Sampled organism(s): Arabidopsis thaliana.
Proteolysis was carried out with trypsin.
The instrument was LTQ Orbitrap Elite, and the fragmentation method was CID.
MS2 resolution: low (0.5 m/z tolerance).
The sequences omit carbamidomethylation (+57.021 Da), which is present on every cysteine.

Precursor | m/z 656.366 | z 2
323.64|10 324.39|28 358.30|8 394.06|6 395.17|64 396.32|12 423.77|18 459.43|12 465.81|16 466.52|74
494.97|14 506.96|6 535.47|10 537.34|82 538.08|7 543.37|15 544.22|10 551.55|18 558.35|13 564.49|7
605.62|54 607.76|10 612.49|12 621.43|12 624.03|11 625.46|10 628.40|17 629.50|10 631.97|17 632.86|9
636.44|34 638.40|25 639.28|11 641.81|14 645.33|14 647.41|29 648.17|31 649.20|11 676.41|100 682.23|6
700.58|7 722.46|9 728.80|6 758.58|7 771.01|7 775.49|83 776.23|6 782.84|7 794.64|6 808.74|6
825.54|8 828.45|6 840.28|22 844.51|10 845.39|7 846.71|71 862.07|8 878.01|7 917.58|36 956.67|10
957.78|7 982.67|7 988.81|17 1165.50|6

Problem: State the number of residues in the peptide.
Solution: Residue count: 13.

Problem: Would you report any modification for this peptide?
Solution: Yes, this peptide carries cyclisation to pyroglutamate on the N-terminus.

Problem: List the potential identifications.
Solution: [Gln->pyro-Glu]-QVIAAAVASNKEK
Reliability: 99%

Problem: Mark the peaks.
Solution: 605.62 y5, 676.41 y6 +A, 775.49 y7 +V, 846.71 y8 +A, 423.77 y8(2+), 917.58 y9 +A, 459.43 y9(2+), 988.81 y10 +A, 494.97 y10(2+), 551.55 y11(2+) +I, 324.39 b3 +[Gln->pyro-Glu]-QVI, 395.17 b4 +A, 466.52 b5 +A, 537.34 b6 +A, 636.44 b7 +V, 794.64 b9 +AS, 1165.50 b12 +NKE, 758.58 y7-NH3, 828.45 y8-H2O, 647.41 parent-H2O(2+), 396.32 b4 iso1